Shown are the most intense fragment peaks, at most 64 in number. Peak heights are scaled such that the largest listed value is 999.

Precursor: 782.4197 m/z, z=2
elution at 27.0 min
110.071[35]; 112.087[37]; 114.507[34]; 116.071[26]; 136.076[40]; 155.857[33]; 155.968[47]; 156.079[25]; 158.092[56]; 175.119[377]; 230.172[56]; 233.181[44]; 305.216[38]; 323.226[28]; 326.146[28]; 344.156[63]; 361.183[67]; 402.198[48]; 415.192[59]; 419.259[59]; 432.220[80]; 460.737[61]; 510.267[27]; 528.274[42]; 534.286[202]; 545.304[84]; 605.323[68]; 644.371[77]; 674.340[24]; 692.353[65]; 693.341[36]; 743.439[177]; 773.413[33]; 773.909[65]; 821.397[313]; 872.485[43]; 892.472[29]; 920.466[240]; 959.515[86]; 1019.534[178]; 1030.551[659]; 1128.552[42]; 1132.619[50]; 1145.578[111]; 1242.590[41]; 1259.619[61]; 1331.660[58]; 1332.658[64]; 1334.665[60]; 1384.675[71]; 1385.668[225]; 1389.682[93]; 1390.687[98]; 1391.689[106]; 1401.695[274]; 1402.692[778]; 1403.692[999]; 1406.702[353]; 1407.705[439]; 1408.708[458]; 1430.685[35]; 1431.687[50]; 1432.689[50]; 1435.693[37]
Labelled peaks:
112.087,immonium R-NH3
158.092,y1-NH3
175.119,y1
305.216,cleaved tag
344.156,y3-NH3
361.183,y3
415.192,y4-NH3
419.259,b1
432.220,y4
528.274,y5-NH3
534.286,b2
545.304,y5
605.323,b3
644.371,y6
674.340,b4-H2O
692.353,b4
743.439,y7
773.413,p-H2O(2+)
773.909,p-NH3(2+)
821.397,b5
872.485,y8
892.472,a6
920.466,b6
959.515,y9
1019.534,b7
1030.551,y10
1128.552,y11-NH3
1132.619,b8
1145.578,y11
Rank 1: (tmtpro)-NDASEVVLAGER, probability 0.99
Theoretical neutral mass: 1562.8225 Da
Matched intensity: 41%
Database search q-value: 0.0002
From protein: E3 ubiquitin-protein ligase UHRF1 (UHRF1, Q96T88)
Protein's organism: Homo sapiens
Neutral mass: 1562.825 Da
Order taken from the database: G10-E11

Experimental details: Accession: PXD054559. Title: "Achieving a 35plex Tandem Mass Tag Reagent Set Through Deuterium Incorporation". The specimen is from Homo sapiens. Experimental condition: material: cells. The protease used was trypsin. Fragmentation was carried out by HCD.